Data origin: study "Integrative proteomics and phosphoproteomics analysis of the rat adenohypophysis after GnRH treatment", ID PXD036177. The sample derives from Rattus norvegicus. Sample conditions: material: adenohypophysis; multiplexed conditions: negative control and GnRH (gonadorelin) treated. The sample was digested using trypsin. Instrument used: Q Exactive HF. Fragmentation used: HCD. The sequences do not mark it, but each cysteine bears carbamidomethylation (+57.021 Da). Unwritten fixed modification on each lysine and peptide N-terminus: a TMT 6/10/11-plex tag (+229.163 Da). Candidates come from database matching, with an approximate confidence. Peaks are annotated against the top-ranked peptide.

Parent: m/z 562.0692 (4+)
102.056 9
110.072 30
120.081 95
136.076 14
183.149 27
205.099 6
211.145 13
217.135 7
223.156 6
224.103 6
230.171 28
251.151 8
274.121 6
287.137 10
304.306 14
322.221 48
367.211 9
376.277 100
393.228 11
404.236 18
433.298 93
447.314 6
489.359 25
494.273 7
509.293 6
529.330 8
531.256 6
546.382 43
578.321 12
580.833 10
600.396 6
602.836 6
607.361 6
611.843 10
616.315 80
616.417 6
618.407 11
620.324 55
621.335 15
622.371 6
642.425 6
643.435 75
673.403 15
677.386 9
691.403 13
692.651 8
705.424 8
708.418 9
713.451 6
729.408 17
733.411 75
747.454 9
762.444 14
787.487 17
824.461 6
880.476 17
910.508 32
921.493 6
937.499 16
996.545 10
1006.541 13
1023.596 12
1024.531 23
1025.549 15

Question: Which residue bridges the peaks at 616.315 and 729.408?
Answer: The distance between the peaks is 113.093, which fits the residue mass of leucine or isoleucine (L/I), 113.084.

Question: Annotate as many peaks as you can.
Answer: 376.277 -> y1; 489.359 -> y2; 618.407 -> y3; 747.454 -> y4; 910.508 -> y5; 1023.596 -> y6; 580.833 -> y7++; 708.418 -> y10++; 404.236 -> b2; 616.315 -> b4; 729.408 -> b5; 611.843 -> b10++; 600.396 -> y3-H2O; 602.836 -> b10-H2O++; 393.228 -> internal GVVH; 102.056 -> imm E; 110.072 -> imm H; 136.076 -> imm Y; 230.171 -> intact tag

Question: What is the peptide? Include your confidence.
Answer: SSPDLTGVVHIYEELK [0.99]